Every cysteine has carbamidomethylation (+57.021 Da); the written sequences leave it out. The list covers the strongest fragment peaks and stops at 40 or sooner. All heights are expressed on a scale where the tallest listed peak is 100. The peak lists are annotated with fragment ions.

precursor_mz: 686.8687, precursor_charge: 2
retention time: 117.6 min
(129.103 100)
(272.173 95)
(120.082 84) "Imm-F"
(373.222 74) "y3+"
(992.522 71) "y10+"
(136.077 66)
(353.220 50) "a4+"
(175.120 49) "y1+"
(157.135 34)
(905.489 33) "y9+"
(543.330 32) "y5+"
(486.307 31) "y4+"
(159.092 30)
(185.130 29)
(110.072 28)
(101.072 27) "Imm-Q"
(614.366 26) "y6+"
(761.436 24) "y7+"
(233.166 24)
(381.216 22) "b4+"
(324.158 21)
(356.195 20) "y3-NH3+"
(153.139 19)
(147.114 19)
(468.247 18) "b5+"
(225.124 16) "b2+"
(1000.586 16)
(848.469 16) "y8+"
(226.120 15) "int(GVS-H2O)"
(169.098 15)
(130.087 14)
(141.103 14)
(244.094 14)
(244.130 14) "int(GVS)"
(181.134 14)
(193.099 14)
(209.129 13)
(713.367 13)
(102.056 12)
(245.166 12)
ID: [-17.0265]-QLGVSGSFAGLPTR (high)
Elemental formula: C61H97N17O19
Monoisotopic mass: 1371.7147 Da
Precursor error: +6.0 ppm
Share of listed intensity explained: 50%
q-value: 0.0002
Protein's organism: Candida albicans
Order taken from the database: Q1-L2, G3-V4, P12-T13

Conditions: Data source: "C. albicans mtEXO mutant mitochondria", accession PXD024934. In terms of species, the sample is from Candida albicans. The sample was digested using trypsin. The spectra come from LTQ Orbitrap Elite, and fragmentation was by HCD.